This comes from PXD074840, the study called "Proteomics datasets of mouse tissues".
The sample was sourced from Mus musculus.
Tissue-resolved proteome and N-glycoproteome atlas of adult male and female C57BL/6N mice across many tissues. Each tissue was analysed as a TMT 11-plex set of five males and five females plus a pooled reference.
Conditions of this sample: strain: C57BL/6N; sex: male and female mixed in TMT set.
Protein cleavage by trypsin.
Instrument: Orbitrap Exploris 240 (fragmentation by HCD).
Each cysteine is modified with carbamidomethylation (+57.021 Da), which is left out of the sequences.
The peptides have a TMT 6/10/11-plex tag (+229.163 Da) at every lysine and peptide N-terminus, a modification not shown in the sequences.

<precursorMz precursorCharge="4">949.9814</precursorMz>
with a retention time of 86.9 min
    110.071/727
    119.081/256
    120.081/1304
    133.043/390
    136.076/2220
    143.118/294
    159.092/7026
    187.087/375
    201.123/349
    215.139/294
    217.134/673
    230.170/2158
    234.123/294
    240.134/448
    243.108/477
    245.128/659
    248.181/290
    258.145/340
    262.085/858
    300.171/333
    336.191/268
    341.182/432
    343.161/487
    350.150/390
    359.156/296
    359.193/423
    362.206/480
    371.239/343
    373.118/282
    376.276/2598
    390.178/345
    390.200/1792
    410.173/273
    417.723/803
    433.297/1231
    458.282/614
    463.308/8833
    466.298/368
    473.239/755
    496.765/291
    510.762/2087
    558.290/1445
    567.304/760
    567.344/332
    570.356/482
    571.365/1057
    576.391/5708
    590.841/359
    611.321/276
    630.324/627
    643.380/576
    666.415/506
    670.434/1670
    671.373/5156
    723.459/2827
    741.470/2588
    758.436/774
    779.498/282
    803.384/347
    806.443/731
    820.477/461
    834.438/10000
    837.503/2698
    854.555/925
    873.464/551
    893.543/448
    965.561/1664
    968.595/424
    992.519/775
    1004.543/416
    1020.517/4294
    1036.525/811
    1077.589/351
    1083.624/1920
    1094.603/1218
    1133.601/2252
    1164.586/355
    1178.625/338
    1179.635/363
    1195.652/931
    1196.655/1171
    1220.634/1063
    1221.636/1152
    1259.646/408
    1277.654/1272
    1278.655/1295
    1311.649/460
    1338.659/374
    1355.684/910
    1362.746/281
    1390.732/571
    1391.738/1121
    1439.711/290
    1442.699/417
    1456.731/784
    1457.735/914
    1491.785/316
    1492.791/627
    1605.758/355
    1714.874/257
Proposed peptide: VEIVAINDPFIDLNYM[+15.9949]VYMFQYDSTHGK
Probability correct: 98%
Mods: oxidation on M16
Molecular formula: C169[13C]8H264N36[15N]2O50S2
Calculated mass: 3795.8934 Da
Intensity explained: 25%
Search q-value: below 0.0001
Order not shown by the fragments: V1-E2, P9-V17, S24-T25
Fragment ions: [(376.276, "y1+"), (433.297, "y2+"), (570.356, "y3+"), (758.436, "y5+"), (873.464, "y6+"), (1036.525, "y7+"), (1164.586, "y8+"), (1311.649, "y9+"), (1442.699, "y10+"), (1605.758, "y11+"), (803.384, "y11++"), (458.282, "b2+"), (571.365, "b3+"), (670.434, "b4+"), (741.470, "b5+"), (854.555, "b6+"), (968.595, "b7+"), (1083.624, "b8+"), (723.459, "b5-H2O+"), (343.161, "IND internal"), (410.173, "YM[+15.9949]V internal"), (473.239, "DPFI internal"), (110.071, "immonium H"), (120.081, "immonium F"), (136.076, "immonium Y"), (230.170, "whole tag")]